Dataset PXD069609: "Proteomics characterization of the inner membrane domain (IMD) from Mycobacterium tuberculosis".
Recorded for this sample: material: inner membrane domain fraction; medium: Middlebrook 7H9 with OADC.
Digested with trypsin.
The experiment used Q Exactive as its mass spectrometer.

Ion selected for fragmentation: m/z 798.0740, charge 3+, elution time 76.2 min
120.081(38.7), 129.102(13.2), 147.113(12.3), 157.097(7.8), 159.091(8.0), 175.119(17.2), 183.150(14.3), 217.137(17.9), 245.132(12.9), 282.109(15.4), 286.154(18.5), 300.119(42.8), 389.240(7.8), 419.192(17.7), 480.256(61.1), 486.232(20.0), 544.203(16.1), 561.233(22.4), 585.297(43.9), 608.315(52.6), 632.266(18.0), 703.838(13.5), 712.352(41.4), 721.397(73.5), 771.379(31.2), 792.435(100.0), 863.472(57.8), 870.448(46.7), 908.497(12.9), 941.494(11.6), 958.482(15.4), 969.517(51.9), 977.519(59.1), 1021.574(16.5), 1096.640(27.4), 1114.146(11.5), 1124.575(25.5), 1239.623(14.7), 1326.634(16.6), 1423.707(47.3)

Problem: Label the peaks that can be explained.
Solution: y1 at 175.119, y4 at 480.256, y5 at 608.315, y6 at 721.397, y7 at 792.435, y8 at 863.472, y9 at 977.519, y10 at 1124.575, y11 at 1239.623, y12 at 1326.634, y13 at 1423.707, y13^2 at 712.352, b5 at 486.232, b6 at 585.297, b7 at 771.379, b8 at 870.448, b9 at 969.517, y13-NH3^2 at 703.838, internal-PSD-H2O at 282.109, internal-VW at 286.154, internal-PSD at 300.119, internal-PSDFN at 561.233, internal-PSDFNA at 632.266, F immonium at 120.081, W immonium at 159.091

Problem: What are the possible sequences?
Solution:
1. GDANKVWVVPSDFNAALQGFTR - 99%

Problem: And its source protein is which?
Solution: Uncharacterized protein Rv1488 (Rv1488, P9WPR9), residues 288 to 309.

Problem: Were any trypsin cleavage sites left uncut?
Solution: The number of missed sites is 1: after K5.

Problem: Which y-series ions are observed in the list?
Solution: y1, y4, y5, y6, y7, y8, y9, y10, y11, y12 and y13.

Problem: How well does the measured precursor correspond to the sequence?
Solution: The mass error is +1.3 ppm, as the calculated m/z is 798.0730.